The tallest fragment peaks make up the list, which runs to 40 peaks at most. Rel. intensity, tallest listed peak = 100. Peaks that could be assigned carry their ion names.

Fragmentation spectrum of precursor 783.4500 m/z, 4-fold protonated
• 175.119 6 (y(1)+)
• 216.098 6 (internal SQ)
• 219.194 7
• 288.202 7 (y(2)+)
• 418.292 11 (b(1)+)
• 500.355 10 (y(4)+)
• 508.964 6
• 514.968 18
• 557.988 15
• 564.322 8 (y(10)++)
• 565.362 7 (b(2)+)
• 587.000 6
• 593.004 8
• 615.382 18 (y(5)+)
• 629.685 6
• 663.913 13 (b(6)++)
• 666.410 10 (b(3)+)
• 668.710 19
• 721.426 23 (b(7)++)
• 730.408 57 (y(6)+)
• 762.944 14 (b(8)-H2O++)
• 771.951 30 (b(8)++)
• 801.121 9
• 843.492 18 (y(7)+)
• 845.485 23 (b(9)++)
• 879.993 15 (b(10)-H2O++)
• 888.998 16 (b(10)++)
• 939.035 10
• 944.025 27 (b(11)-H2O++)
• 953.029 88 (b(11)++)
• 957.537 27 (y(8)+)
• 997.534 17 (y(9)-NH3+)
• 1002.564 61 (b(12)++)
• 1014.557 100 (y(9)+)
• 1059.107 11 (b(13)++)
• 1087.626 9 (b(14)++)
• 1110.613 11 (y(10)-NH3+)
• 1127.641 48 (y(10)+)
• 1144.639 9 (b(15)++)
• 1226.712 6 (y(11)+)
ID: (itraq8)-LFTIDK(itraq8)DTFSQVLGNLDDLVLR
Estimated confidence: confident, 99%
Monoisotopic mass: 3129.7535 Da
Bonds covered: 18 of 21
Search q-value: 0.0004
Protein: Cyclic nucleotide-binding domain-containing protein (PTTT1_LOCUS46692, A0A8J9SDY8)
Observed mass: 3129.771 Da

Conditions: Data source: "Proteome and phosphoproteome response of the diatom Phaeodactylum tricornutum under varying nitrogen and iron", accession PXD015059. organism=Phaeodactylum tricornutum. Sample details: material: cells. Enzymatic digestion was performed using trypsin. Data acquired on LTQ Orbitrap Velos.